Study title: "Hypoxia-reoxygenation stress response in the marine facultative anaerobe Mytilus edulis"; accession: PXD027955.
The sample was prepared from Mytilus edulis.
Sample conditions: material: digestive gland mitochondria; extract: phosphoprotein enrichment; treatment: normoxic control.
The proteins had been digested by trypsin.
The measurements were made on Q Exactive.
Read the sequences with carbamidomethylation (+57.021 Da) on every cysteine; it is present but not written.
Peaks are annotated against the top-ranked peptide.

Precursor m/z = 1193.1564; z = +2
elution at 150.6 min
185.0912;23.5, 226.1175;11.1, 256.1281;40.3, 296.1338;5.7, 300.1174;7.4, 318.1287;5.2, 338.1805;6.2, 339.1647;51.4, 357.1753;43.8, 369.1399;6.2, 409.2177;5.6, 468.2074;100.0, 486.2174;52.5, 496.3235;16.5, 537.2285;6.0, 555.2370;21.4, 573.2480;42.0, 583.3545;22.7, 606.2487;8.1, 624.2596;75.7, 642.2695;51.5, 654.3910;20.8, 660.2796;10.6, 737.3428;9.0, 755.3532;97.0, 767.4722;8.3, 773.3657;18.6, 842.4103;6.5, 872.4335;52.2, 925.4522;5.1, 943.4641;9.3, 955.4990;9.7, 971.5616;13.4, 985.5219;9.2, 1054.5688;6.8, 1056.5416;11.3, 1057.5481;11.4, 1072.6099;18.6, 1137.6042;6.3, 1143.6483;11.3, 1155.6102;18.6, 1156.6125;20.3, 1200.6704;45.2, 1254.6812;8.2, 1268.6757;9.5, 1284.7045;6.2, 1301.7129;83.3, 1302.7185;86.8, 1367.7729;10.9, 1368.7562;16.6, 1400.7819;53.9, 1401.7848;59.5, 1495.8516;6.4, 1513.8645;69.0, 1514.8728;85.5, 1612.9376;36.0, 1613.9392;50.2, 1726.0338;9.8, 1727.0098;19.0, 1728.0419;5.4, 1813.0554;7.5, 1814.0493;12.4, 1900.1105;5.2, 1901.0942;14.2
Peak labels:
496.3235  y4
583.3545  y5 +S
654.3910  y6 +A
767.4722  y7 +I
971.5616  y9 +GF
1072.6099  y10 +T
1143.6483  y11 +A
1200.6704  y12 +G
1301.7129  y13 +T
1400.7819  y14 +V
1513.8645  y15 +L
1612.9376  y16 +V
1726.0338  y17 +L
1813.0554  y18 +S
185.0912  b2 +[Acetyl]-AA
256.1281  b3 +A
357.1753  b4 +T
486.2174  b5 +E
573.2480  b6 +S
660.2796  b7 +S
773.3657  b8 +L
872.4335  b9 +V
985.5219  b10 +L
1495.8516  y15-H2O
339.1647  b4-H2O
468.2074  b5-H2O
555.2370  b6-H2O
642.2695  b7-H2O
755.3532  b8-H2O
296.1338  ASH internal
300.1174  TES-H2O internal
318.1287  TES internal
338.1805  SHI internal
409.2177  IASH internal
1302.7185  y13 isotope
1401.7848  y14 isotope
1514.8728  y15 isotope
1613.9392  y16 isotope
1814.0493  y18 isotope
Top hit: [Acetyl]-AAATESSLVLVTGATGFIASHIVK (99%)
PTMs: acetylation on the N-terminus
Error: +1.3 ppm
Matched intensity: 81%
Backbone bonds with an ion: 18 of 23
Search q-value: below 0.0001
Taxon: Mytilus edulis
Residues the ladder does not order: A1-A2, G16-F17, H21-K24